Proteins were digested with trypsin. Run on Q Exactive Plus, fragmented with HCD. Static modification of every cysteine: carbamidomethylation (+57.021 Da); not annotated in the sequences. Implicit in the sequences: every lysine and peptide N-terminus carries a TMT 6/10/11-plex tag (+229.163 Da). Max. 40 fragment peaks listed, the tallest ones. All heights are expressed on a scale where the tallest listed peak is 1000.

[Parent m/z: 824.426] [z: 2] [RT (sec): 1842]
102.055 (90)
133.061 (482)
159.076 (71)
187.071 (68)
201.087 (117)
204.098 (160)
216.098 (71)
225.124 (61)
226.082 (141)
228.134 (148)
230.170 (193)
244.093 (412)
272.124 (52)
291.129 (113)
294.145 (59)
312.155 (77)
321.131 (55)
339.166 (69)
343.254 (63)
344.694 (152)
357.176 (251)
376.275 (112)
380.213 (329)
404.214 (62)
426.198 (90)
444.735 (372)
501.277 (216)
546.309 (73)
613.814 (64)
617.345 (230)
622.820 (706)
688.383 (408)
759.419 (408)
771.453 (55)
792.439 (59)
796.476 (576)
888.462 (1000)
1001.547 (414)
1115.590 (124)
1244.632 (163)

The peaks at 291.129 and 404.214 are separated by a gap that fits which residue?
Gap of 113.085 observed, consistent with residue mass 113.084 for leucine or isoleucine (L/I).

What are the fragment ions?
y1	133.061
y2	204.098
y3	291.129
y4	404.214
b3	546.309
b4	617.345
b5	688.383
b6	759.419
b7	888.462
b8	1001.547
b9	1115.590
b10	1244.632
y2-NH3	187.071
internal SA	159.076
internal AE	201.087
internal NE-CO	216.098
internal NE-H2O	226.082
internal IN	228.134
internal NE	244.093
internal AAE	272.124
internal EIN-H2O	339.166
internal EIN	357.176
imm E	102.055
tag ion	230.170

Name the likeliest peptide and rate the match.
SQTAAAEINELSAN, 0.99

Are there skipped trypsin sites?
None.

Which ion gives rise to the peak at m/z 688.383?
Assignment for m/z 688.383: b5, i.e. the first 5 residues (SQTAA), charge 1+.

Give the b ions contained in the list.
b3, b4, b5, b6, b7, b8, b9 and b10.